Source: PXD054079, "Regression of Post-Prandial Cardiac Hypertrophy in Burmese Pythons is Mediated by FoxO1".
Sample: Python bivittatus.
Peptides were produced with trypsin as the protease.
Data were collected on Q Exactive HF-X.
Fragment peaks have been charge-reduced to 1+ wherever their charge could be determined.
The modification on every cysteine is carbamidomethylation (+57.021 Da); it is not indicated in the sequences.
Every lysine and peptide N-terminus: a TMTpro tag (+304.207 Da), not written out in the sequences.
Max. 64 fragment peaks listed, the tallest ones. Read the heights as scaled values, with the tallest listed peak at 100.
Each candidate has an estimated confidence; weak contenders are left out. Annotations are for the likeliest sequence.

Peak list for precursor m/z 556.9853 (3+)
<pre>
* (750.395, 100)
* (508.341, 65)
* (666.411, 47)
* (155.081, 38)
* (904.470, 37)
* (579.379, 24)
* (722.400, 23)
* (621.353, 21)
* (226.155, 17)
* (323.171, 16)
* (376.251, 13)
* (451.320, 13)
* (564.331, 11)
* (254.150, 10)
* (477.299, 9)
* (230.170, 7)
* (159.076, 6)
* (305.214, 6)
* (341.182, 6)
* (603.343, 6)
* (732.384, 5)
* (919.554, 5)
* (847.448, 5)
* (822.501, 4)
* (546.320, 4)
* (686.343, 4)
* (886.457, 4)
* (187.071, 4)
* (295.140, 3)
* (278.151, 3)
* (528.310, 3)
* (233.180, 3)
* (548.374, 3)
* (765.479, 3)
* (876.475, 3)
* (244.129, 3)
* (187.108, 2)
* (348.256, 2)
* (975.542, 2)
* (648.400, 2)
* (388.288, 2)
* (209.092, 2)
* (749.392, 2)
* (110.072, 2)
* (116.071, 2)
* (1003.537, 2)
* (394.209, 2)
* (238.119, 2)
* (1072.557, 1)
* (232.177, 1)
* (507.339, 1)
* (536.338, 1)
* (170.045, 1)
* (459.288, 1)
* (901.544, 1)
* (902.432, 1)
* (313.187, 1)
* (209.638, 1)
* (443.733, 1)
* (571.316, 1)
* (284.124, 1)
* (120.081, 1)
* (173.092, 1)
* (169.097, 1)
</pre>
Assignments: 451.320 is y1; 508.341 is y2; 579.379 is y3; 666.411 is y4; 765.479 is y5; 822.501 is y6; 919.554 is y7; 376.251 is b1; 477.299 is b2; 564.331 is b3; 621.353 is b4; 750.395 is b5; 847.448 is b6; 904.470 is b7; 1003.537 is b8; 648.400 is y4-H2O; 901.544 is y7-H2O; 459.288 is b2-H2O; 546.320 is b3-H2O; 603.343 is b4-H2O; 732.384 is b5-H2O; 886.457 is b7-H2O; 1072.557 is b9-H2O; 348.256 is a1; 536.338 is a3; 722.400 is a5; 876.475 is a7; 975.542 is a8; 155.081 is PG internal; 159.076 is SA internal; 169.097 is VS-H2O internal; 187.071 is GE internal; 187.108 is VS internal; 244.129 is GVS internal; 254.150 is PGV internal; 284.124 is GEP internal; 341.182 is PGVS internal; 305.214 is tag ion
ID: ATSGEPGVSAGK
Confidence in the match: confident
Alternative assignments: n/a
PTMs: only the fixed ones | Precursor error: +0.1 ppm | Intensity explained: 86% | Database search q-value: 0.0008 | Protein match: MICOS complex subunit MIC60 (IMMT, A0A9F2RAL8) | Position in protein: 33-44 | Precursor neutral mass: 1667.934 Da | Termini: one end was not made by the enzyme | Order not fixed by the main ion series: none